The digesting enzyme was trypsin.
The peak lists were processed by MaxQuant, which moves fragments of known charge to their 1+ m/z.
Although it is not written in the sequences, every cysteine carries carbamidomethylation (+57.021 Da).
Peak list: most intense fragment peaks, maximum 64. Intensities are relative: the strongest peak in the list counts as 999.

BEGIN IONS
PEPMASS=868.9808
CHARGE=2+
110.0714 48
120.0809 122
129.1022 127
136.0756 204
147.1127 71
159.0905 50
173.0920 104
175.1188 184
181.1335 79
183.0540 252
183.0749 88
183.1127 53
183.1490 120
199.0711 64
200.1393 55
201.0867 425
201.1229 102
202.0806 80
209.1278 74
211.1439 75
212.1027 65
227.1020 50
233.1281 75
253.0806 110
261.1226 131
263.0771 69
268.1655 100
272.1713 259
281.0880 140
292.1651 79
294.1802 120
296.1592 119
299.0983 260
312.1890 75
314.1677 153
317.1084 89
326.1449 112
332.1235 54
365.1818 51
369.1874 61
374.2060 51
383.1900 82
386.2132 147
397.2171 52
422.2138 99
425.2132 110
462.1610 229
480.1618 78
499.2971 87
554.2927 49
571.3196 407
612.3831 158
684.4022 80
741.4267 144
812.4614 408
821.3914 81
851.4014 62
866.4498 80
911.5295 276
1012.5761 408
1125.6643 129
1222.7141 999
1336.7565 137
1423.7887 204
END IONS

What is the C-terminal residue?
Arginine, R.

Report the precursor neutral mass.
1735.947 Da, where the mass equals 2 times (m/z − 1.00728).

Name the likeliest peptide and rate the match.
EAISNPLTVAELLNPR, secure

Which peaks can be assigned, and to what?
- y11, 1222.7141
- b2, 201.0867
- y9, 1012.5761
- y7, 812.4614
- y8, 911.5295
- y2, 272.1713
- y13, 1423.7887
- y1, 175.1188
- y5, 612.3831
- b3, 314.1677
- y3, 386.2132
- y6, 741.4267
- y12, 1336.7565
- y10, 1125.6643
- PL-CO internal, 183.1490
- PLT-H2O internal, 294.1802
- b3-H2O, 296.1592
- a2, 173.0920
- IS internal, 201.1229
- b2-H2O, 183.0749
- y4, 499.2971
- b4-H2O, 383.1900
- SN internal, 202.0806
- PL internal, 211.1439
- PLT internal, 312.1890
- NP internal, 212.1027
- y3-NH3, 369.1874
- IS-H2O internal, 183.1127

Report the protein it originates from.
SFRICE_000883 (SFRICE_000883, A0A2H1VUY0, Spodoptera frugiperda), residues 272 to 287; number of other genes with the same peptide: 1.